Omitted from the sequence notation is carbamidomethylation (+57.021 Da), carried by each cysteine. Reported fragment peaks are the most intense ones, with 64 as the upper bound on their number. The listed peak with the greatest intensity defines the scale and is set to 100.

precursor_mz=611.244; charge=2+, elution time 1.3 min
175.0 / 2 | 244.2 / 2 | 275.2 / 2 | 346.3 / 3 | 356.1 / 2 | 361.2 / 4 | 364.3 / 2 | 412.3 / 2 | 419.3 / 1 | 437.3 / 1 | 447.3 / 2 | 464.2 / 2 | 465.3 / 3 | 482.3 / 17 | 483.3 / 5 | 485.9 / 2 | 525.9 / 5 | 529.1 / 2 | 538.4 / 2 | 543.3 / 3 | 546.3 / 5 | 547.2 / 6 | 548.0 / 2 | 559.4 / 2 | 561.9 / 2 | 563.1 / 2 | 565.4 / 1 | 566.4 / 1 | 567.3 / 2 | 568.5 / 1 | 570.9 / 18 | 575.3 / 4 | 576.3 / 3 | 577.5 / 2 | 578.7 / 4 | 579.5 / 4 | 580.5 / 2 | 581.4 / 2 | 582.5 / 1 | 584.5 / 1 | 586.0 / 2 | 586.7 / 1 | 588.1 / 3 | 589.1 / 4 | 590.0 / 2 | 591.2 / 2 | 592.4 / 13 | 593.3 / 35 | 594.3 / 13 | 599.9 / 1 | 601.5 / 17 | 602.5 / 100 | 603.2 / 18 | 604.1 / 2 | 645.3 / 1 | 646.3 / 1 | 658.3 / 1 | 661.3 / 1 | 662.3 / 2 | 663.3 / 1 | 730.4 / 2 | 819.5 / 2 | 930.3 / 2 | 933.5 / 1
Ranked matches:
1. QCM[+15.9949]QDMHQK - 95%
PTMs: oxidation on M3
Intensity explained: 37%
Backbone bonds with an ion: 2 of 8
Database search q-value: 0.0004
Protein match: Phosducin (Pdc, P20942)
Species: Rattus norvegicus
Peaks accounted for:
412.3	y3
543.3	y4
546.3	b4-H2O
602.5	precursor-H2O++
603.2	precursor-NH3++
662.3	b5-NH3
663.3	b5-NH3 isotope

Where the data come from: The sample under study is from Rattus norvegicus. Experimental condition: strain: Brown Norway; material: retina. The enzyme used for digestion was trypsin. The instrument used was LTQ Orbitrap Velos. Fragment m/z values are accurate only to about 0.5.